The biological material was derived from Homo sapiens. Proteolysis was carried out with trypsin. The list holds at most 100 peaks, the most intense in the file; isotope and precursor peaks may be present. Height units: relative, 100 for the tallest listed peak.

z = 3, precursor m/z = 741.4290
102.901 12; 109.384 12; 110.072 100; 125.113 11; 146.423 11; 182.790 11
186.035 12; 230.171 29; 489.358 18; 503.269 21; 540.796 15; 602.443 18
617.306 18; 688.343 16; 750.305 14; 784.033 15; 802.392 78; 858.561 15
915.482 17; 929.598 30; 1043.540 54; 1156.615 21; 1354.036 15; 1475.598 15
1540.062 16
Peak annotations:
110.072	imm. H
230.171	intact tag
489.358	y2+
503.269	b3+
602.443	y3+
617.306	b5+
688.343	b6+
802.392	b7+
858.561	y5+
915.482	b8+
929.598	y6+
1043.540	b9+
1156.615	b10+
Match: [+229.1629]-ASDGGANIQLHAQQLLK[+229.1629]
How sure: 99%
Modifications: a TMT 6/10/11-plex tag on the N-terminus and a TMT 6/10/11-plex tag on K17
Explained intensity: 73%
Backbone bonds with an ion: 11 of 16
From protein: Serine/threonine-protein kinase SIK3 (SIK3, Q9Y2K2)
Protein positions: 550-566